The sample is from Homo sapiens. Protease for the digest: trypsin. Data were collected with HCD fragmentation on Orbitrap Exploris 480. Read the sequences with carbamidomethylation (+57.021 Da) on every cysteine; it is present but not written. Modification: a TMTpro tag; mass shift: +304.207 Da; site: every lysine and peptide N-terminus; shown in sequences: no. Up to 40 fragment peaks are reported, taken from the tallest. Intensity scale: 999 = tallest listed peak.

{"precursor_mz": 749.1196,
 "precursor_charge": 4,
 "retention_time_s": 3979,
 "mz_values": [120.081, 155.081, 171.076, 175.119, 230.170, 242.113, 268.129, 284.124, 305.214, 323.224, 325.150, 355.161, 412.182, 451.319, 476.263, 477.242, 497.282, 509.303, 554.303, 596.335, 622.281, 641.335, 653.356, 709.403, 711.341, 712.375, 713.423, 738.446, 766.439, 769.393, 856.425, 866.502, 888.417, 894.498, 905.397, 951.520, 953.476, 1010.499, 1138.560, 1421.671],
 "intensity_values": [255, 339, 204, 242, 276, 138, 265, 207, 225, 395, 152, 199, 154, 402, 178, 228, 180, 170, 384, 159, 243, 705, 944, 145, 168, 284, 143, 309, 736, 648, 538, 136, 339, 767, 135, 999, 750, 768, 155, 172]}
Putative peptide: GFSGLQGPP(ox)GPP(ox)GSPGEQGPSGASGPAGPR (low, 60%)
Measured neutral mass: 2992.449 Da
Explained peaks: 951.520 -> b7, 653.356 -> b4, 1010.499 -> y12, 894.498 -> b6, 953.476 -> y11, 766.439 -> b5, 641.335 -> y7, 769.393 -> y9, 856.425 -> y10, 554.303 -> y6, 888.417 -> y20^2+, 155.081 -> int GP, 738.446 -> a5, 712.375 -> y8, 268.129 -> int GPP(ox), 120.081 -> immonium F, 175.119 -> y1, 477.242 -> y11^2+, 305.214 -> tag ion, 284.124 -> int PGE, 171.076 -> int P(ox)G, 355.161 -> int PP(ox)GS, 497.282 -> y5, 1421.671 -> y16, 509.303 -> b2, 711.341 -> y16^2+, 596.335 -> b3, 1138.560 -> y13, 412.182 -> int PGEQ, 325.150 -> int GPP(ox)G, 242.113 -> int GSP, 866.502 -> a6